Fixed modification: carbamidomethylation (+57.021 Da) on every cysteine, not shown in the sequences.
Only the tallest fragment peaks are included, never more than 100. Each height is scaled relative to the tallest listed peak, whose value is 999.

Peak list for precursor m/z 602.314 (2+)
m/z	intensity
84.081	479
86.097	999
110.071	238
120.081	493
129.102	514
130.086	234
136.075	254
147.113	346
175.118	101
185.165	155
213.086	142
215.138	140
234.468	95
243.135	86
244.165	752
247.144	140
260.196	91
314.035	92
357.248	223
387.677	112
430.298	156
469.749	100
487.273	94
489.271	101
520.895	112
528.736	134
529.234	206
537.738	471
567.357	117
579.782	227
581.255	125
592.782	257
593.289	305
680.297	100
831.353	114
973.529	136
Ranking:
* ETFQMHGILK (0.99)
Mods: none | Elemental formula: C54H86N14O15S | Calculated mass: 1202.6118 Da | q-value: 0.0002 | Source protein: Sulfite reductase [NADPH] hemoprotein beta-component (cysI, A0ABM5M115) | Location: 115-124 | Species: Bacillus atrophaeus | Stretches of unproven order: E1-T2, F3-M5
Peak identities: 84.08 [immonium K-NH3], 86.10 [immonium L/I], 110.07 [immonium H], 120.08 [immonium F], 129.10 [y1-H2O], 130.09 [y1-NH3], 147.11 [y1], 213.09 [b2-H2O], 260.20 [y2], 430.30 [y4], 487.27 [y8²⁺], 567.36 [y5], 831.35 [b7], 973.53 [y8]

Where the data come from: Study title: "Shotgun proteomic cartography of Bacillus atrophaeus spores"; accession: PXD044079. Sampled organism(s): Bacillus atrophaeus ATCC 9372. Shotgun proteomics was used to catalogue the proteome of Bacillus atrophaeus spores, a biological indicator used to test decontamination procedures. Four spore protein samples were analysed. The sample: strain: ATCC 9372; material: spores; extract: SDS-PAGE single band, trypsin digest. Digestion: trypsin. The peptides were measured on Q Exactive HF.